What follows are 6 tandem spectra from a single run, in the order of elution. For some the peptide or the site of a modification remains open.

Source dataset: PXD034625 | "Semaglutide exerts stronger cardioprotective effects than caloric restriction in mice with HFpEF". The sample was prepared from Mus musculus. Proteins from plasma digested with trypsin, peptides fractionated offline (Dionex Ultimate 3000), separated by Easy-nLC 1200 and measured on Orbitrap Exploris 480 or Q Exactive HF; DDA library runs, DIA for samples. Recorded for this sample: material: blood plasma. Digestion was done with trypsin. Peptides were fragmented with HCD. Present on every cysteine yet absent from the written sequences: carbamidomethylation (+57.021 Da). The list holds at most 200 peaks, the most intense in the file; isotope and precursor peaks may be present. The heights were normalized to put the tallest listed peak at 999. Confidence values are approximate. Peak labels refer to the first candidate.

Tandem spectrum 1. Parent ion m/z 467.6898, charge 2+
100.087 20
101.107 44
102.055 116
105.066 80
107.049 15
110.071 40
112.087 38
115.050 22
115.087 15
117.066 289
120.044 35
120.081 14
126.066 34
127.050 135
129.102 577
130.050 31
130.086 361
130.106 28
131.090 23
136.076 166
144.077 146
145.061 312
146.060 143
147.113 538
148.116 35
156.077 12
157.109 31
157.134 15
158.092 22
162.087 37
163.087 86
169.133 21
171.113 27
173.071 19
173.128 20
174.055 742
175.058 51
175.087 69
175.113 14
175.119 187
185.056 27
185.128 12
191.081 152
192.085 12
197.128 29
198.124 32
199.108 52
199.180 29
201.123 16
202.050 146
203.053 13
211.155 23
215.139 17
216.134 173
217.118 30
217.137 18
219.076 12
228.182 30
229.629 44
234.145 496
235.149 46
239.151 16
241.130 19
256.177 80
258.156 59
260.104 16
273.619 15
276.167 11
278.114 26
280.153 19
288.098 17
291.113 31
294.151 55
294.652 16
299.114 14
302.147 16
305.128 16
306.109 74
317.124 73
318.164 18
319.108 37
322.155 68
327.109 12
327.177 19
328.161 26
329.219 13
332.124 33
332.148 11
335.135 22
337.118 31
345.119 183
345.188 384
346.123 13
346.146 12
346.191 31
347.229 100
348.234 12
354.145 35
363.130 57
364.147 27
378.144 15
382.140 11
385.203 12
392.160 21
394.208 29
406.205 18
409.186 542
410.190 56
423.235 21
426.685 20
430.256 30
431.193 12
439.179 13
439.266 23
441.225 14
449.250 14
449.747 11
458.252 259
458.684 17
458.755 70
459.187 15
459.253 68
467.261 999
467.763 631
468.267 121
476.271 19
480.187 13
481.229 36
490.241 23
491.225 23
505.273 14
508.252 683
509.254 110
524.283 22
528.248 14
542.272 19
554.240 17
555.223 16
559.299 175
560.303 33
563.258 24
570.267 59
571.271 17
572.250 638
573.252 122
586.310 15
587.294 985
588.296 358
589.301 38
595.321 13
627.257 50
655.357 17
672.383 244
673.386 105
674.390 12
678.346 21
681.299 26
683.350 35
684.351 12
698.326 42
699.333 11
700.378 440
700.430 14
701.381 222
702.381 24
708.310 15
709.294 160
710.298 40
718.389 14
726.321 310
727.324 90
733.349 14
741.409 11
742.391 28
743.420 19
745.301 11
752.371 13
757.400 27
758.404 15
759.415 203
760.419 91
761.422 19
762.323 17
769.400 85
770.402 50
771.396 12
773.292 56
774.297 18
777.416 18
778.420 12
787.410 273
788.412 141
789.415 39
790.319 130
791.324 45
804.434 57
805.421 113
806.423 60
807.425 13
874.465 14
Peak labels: y1 +R (175.119), y2 +M[Oxidation] (322.155), y3 +S (409.186), y4 +Y (572.250), y5 +W[Dioxidation] (790.319), y6^2+ +S (439.179), b2 +GS (145.061), b3 +W[Dioxidation] (363.130), y1-H2O (157.109), y1-NH3 (158.092), y2-CH4SO (258.156), y2-NH3 (305.128), y3-CH4SO (345.188), y3-NH3 (392.160), y4-CH4SO (508.252), y4-H2O (554.240), y4-NH3 (555.223), y4-NH3^2+ (278.114), y5-CH4SO (726.321), y5-NH3 (773.292), b2-H2O (127.050), b3-H2O (345.119), a2 (117.066), a3 (335.135), precursor-H2O^2+ (458.684), immonium R-NH3 (112.087), immonium Y (136.076), b3-H2O iso1 (346.123), y3-CH4SO iso1 (346.191), y3 iso1 (410.190), precursor-H2O^2+ iso1 (459.187), y4-CH4SO iso1 (509.254), y4 iso1 (573.252), y5-CH4SO iso1 (727.324), y5-NH3 iso1 (774.297), y5 iso1 (791.324)
Candidate: GSW[Dioxidation]YSM[Oxidation]R
How sure: 0.90
PTMs: dioxidation on W3 and oxidation on M6

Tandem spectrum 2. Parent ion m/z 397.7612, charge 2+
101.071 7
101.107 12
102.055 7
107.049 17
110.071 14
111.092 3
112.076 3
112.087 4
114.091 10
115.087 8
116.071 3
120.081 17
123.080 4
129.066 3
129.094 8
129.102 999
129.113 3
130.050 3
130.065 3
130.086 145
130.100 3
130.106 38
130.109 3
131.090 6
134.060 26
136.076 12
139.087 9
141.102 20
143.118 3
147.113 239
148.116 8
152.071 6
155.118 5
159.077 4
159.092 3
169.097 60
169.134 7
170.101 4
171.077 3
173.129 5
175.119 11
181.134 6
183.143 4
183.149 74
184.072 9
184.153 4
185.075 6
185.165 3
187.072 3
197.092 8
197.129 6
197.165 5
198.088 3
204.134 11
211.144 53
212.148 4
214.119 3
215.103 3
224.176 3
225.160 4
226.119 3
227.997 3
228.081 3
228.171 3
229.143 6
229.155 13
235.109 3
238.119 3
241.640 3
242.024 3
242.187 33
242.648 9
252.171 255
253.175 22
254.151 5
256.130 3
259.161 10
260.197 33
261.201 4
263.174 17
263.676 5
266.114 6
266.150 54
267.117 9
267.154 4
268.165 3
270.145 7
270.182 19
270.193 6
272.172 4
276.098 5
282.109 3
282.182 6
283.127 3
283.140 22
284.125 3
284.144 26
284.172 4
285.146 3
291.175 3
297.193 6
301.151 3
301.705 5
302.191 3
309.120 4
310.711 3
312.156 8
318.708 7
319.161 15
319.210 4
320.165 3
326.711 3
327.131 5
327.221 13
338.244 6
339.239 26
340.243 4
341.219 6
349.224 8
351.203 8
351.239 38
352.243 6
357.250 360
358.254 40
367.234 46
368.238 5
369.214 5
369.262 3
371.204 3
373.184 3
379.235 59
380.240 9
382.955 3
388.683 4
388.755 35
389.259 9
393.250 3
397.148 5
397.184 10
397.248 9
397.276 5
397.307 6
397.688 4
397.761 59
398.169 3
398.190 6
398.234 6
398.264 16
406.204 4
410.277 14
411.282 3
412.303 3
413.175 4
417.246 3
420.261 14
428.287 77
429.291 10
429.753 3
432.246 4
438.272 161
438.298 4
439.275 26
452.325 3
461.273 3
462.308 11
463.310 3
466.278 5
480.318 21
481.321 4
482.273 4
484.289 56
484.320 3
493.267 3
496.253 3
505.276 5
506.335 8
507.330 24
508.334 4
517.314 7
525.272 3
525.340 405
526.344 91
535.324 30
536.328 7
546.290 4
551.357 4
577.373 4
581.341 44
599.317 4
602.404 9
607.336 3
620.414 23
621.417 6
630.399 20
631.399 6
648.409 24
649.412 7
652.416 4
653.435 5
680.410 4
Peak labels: none made
Candidate: unknown

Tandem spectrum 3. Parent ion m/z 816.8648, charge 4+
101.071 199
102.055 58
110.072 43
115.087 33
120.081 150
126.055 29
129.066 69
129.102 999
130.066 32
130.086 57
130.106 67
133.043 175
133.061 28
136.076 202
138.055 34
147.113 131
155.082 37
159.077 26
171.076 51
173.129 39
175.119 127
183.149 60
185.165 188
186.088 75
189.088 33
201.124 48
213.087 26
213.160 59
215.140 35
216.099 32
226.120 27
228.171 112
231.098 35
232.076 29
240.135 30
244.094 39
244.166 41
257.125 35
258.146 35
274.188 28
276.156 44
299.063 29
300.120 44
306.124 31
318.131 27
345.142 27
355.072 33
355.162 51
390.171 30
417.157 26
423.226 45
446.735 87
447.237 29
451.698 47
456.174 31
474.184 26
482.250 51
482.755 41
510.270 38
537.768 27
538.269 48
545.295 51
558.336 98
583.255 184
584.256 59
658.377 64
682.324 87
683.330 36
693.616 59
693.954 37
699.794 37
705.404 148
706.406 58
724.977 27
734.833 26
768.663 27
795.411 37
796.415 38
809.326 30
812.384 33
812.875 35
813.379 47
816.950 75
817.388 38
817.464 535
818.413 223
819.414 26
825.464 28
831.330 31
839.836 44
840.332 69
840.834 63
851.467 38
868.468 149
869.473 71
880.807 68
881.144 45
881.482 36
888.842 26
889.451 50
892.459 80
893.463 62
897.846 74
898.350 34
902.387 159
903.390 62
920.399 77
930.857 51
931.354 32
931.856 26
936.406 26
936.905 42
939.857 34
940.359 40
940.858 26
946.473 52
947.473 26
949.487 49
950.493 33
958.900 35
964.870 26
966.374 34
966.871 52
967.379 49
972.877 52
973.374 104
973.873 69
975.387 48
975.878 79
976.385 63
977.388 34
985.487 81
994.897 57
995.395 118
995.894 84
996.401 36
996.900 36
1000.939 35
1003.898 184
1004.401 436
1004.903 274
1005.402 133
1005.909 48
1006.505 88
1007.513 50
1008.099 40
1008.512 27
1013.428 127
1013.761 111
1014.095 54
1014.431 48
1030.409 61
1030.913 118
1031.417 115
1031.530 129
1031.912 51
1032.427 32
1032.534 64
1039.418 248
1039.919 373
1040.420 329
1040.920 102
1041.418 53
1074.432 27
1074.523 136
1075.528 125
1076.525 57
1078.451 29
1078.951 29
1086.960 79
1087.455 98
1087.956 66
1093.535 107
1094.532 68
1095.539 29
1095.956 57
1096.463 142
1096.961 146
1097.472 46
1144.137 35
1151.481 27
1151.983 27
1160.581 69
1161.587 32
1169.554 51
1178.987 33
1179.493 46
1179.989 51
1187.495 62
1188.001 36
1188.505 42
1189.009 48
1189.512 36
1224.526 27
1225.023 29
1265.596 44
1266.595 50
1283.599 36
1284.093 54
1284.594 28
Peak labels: y1 +K (147.113), y2 +E (276.156), y3 +F (423.226), y4 +C (583.255), y5 +V (682.324), y6 +L (795.411), y7 +P (892.459), y7^2+ (446.735), y8 +G (949.487), y9 +G (1006.505), y10 +S (1093.535), y12 +GD (1265.596), y18^2+ (975.387), y19^2+ +G (1003.898), y20^2+ +A (1039.418), y21^2+ +L (1095.956), b2 +VK (228.171), b5 +STE (545.295), b6 +L (658.377), b8 +CA (889.451), b9 +G (946.473), b10 +Q (1074.523), b10^2+ (537.768), b16^2+ (812.875), b18^2+ +SC (936.406), y1-H2O (129.102), y1-NH3 (130.086), y2-H2O (258.146), y10-H2O^2+ (538.269), y16-NH3^2+ (888.842), y18-H2O^2+ (966.374), y18-NH3^2+ (966.871), y19-H2O^2+ (994.897), y19-NH3^2+ (995.395), y20-H2O^2+ (1030.409), y20-NH3^2+ (1030.913), y21-H2O^2+ (1086.960), y22-NH3^2+ (1151.481), int(AGG) (186.088), int(AGQ) (257.125), int(STE-H2O) (300.120), int(STE) (318.131), int(CAGQ) (417.157), immonium Q (101.071), immonium E (102.055), immonium F (120.081), immonium C(cam) (133.043), y1-H2O iso1 (130.106), y7^2+ iso1 (447.237), y4 iso1 (584.256), y5 iso1 (683.330), y6 iso1 (796.415), b16^2+ iso1 (813.379), y7 iso1 (893.463), b18^2+ iso1 (936.905), b9 iso1 (947.473), y8 iso1 (950.493), y18-NH3^2+ iso1 (967.379), y19-NH3^2+ iso1 (995.894), y19-NH3^2+ iso2 (996.401), y19-NH3^2+ iso3 (996.900), y19^2+ iso1 (1004.401), y19^2+ iso2 (1004.903), y19^2+ iso3 (1005.402), y9 iso1 (1007.513), y9 iso2 (1008.512), y20-NH3^2+ iso1 (1031.417), y20-NH3^2+ iso2 (1031.912), y20^2+ iso1 (1039.919), y20^2+ iso2 (1040.420), y20^2+ iso3 (1040.920), b10 iso1 (1075.528), b10 iso2 (1076.525), y21-H2O^2+ iso1 (1087.455), y21-H2O^2+ iso2 (1087.956), y10 iso1 (1094.532), y10 iso2 (1095.539), y21^2+ iso1 (1096.463), y21^2+ iso2 (1096.961), y21^2+ iso3 (1097.472), y22-NH3^2+ iso1 (1151.983), y12 iso1 (1266.595)
Candidate: VKSTELCAGQLAGGVDSCQGDSGGPLVCFEK, carrying a potassium ion in place of a proton (+37.956 Da) at an undetermined site
How sure: 0.90

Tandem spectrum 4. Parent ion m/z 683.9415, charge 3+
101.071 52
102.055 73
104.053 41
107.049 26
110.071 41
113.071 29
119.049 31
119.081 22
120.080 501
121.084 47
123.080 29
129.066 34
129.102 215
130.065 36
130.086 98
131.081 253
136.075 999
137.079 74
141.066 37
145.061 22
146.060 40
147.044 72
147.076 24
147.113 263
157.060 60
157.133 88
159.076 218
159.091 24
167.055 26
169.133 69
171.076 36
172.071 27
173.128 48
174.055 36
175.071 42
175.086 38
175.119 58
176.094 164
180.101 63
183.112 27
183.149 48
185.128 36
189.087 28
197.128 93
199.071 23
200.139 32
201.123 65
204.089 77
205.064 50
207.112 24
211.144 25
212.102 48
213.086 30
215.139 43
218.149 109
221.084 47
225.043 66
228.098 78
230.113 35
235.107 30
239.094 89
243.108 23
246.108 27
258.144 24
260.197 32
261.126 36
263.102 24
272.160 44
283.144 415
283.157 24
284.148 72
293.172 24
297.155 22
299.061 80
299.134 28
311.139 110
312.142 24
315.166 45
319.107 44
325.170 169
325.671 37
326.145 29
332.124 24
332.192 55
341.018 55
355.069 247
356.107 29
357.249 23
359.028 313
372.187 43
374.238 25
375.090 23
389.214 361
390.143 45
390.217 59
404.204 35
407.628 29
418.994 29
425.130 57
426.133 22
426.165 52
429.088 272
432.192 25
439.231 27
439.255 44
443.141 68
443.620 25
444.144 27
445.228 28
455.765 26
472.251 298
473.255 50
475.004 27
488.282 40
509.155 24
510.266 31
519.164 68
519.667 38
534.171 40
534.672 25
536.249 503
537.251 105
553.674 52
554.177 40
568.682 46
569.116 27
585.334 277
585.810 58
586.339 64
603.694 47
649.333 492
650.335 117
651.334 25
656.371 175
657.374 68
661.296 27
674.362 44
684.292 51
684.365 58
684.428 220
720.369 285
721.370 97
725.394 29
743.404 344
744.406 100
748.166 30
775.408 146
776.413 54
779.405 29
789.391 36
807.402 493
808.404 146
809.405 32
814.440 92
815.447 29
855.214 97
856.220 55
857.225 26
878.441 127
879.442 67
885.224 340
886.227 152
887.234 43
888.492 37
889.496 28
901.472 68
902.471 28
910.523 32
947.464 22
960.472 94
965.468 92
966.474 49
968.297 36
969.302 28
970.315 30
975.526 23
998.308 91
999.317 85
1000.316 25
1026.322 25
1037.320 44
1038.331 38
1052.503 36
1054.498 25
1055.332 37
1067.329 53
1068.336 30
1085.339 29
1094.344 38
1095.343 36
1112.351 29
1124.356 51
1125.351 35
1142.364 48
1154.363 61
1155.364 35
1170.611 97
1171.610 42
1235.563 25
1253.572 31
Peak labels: y1 +K (147.113), y2 +A (218.149), y3 +N (332.192), y4 +G (389.214), y5 +M[Oxidation] (536.249), y6 +I (649.333), y6^2+ (325.170), y7 +A (720.369), y8 +S (807.402), y8^2+ (404.204), y9 +A (878.441), y10 +S (965.468), y11 +S (1052.503), b2 +YF (311.139), b3 +D (426.165), b7 (885.224), b8 +L (998.308), b9 +S (1085.339), y1-H2O (129.102), y1-NH3 (130.086), y2-H2O (200.139), y2-NH3 (201.123), y3-NH3 (315.166), y4-NH3 (372.187), y5-CH4SO (472.251), y6-CH4SO (585.334), y6-CH4SO^2+ (293.172), y7-CH4SO (656.371), y8-CH4SO (743.404), y8-H2O (789.391), y9-CH4SO (814.440), y10-CH4SO (901.472), y10-H2O (947.464), b9-H2O (1067.329), b10-H2O (1154.363), a2 (283.144), a7 (857.225), a8 (970.315), int(SA-CO) (131.081), int(SA-H2O) (141.066), int(SS-CO) (147.076), int(SS-H2O) (157.060), int(AI-CO) (157.133), int(SA) (159.076), int(GN) (172.071), int(SS) (175.071), int(AI) (185.128), int(M[Oxidation]G) (205.064), int(SF-CO) (207.112), int(ASA-H2O) (212.102), int(SSA-H2O) (228.098), int(ASA) (230.113), int(SF) (235.107), int(GNA) (243.108), int(SSA) (246.108), int(IM[Oxidation]) (261.126), int(FD) (263.102), int(SAI) (272.160), int(M[Oxidation]GN) (319.107), int(M[Oxidation]GNA) (390.143), int(IM[Oxidation]GN) (432.192), immonium M (104.053), immonium F (120.080), immonium Y (136.075), immonium F iso1 (121.084), immonium Y iso1 (137.079), a2 iso1 (284.148), b2 iso1 (312.142), y6^2+ iso1 (325.671), y4 iso1 (390.217), y5-CH4SO iso1 (473.255), y5 iso1 (537.251), y6-CH4SO iso1 (586.339), y6 iso1 (650.335), y6 iso2 (651.334), y7-CH4SO iso1 (657.374), y7 iso1 (721.370), y8-CH4SO iso1 (744.406), y8 iso1 (808.404), y8 iso2 (809.405), y9-CH4SO iso1 (815.447), y9 iso1 (879.442), b7 iso1 (886.227), b7 iso2 (887.234), y10-CH4SO iso1 (902.471), y10 iso1 (966.474), b8 iso1 (999.317), b8 iso2 (1000.316), b9-H2O iso1 (1068.336), b10-H2O iso1 (1155.364)
Candidate: YFDSFGDLSSASAIM[Oxidation]GNAK + an iron(III) ion in place of three protons (+52.911 Da) (site open)
How sure: 0.90

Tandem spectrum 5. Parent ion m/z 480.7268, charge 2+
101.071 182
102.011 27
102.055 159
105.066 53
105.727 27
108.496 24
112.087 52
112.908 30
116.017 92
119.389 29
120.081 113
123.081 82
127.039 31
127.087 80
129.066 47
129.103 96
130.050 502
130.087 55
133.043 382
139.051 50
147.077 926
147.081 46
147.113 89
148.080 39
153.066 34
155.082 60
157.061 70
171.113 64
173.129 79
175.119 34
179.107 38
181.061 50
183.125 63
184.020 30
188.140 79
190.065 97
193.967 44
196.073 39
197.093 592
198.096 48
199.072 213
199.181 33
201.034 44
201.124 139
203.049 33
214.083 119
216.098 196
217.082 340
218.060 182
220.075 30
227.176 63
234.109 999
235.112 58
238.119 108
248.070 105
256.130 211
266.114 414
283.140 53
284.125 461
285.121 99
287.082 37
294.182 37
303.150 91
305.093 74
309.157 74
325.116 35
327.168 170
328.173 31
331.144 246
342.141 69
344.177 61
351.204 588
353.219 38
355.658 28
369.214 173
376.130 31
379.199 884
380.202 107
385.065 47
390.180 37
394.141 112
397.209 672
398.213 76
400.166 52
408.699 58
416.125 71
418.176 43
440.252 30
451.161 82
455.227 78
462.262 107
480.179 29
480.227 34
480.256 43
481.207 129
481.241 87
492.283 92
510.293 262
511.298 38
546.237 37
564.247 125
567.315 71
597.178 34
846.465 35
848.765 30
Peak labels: y1 +Q (147.077), y2 +S (234.109), y3 +C (394.141), y4 +G (451.161), y5 +L (564.247), b2 +VN[Ammonia-loss] (197.093), b3 +S (284.125), b4 +I (397.209), b5 +L (510.293), b6 +G (567.315), y1-H2O (129.066), y1-NH3 (130.050), y2-H2O (216.098), y2-NH3 (217.082), y3-H2O (376.130), y5-H2O (546.237), b3-H2O (266.114), b4-H2O (379.199), b5-H2O (492.283), a3 (256.130), a4 (369.214), int(LG) (171.113), int(SI-CO) (173.129), int(GC-CO) (190.065), int(IL-CO) (199.181), int(SI) (201.124), int(GC) (218.060), int(CS-CO) (220.075), int(IL) (227.176), int(CS) (248.070), int(GCS-H2O) (287.082), int(GCS) (305.093), int(LGC) (331.144), int(LGCS) (418.176), immonium Q (101.071), immonium C(cam) (133.043), y1 iso1 (148.080), b2 iso1 (198.096), y2 iso1 (235.112), b4-H2O iso1 (380.202), b4 iso1 (398.213), b5 iso1 (511.298)
Candidate: VN[Ammonia-loss]SILGCSQ
How sure: 0.75

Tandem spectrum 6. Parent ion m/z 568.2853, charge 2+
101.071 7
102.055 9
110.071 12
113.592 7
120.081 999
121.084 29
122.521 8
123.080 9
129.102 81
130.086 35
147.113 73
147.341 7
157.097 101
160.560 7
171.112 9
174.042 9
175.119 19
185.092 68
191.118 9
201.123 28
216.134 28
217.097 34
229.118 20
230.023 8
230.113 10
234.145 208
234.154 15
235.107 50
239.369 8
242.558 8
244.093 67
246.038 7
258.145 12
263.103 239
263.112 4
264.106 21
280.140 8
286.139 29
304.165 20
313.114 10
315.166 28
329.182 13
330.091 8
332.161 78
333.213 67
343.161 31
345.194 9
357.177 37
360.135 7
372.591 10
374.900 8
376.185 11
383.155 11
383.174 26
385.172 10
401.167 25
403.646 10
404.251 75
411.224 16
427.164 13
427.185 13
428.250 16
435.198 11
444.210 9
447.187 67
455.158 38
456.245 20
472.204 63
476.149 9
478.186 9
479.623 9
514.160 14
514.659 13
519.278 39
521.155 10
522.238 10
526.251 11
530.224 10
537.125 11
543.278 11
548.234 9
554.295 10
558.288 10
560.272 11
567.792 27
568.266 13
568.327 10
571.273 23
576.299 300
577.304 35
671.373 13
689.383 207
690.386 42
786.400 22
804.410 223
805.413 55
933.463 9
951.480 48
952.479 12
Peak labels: y1 +K (147.113), y2 +S (234.145), y3 +V (333.213), y4 +A (404.251), y5 +D (519.278), y6 +G (576.299), y7 +L (689.383), y7^2+ (345.194), y8 +D (804.410), y9 +F (951.480), b2 +[Formyl]-GV (185.092), b3 +F (332.161), b4 +D (447.187), b5 +L (560.272), y1-H2O (129.102), y1-NH3 (130.086), y2-H2O (216.134), y6-H2O (558.288), y6-NH3^2+ (280.140), y7-H2O (671.373), y8-H2O (786.400), y9-H2O (933.463), a2 (157.097), a3 (304.165), int(LG) (171.112), int(DL-CO) (201.123), int(DL) (229.118), int(FD-CO) (235.107), int(GDA) (244.093), int(AVS) (258.145), int(FD) (263.103), int(DLG) (286.139), int(GDAV) (343.161), int(LGDA) (357.177), int(FDL) (376.185), int(DLGD) (401.167), immonium F (120.081), immonium F iso1 (121.084), int(FD) iso1 (264.106), y6 iso1 (577.304), y7 iso1 (690.386), y8 iso1 (805.413), y9 iso1 (952.479)
Candidate: [Formyl]-GVFDLGDAVSK
How sure: 0.90
PTMs: formylation on the N-terminus